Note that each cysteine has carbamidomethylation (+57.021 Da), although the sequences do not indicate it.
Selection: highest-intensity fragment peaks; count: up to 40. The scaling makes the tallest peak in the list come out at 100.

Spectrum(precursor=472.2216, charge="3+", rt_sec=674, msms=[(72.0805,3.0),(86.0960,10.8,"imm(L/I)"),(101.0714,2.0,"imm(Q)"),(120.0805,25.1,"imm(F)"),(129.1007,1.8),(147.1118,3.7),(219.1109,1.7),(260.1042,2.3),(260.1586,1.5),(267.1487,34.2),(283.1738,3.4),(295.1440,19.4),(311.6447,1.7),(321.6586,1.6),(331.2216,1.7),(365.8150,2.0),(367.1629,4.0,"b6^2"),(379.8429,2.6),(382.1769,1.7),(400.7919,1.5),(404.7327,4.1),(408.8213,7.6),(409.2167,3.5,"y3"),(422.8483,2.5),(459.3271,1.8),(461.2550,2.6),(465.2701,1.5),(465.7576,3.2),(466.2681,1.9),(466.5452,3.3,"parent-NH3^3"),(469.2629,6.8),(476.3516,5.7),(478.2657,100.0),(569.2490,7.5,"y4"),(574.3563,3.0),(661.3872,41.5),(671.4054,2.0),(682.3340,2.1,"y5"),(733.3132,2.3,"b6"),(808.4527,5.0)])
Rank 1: HHIGCQLCFSR
Assignment confidence: 40%

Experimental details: enzyme=trypsin. MS2 fragmentation method: CID.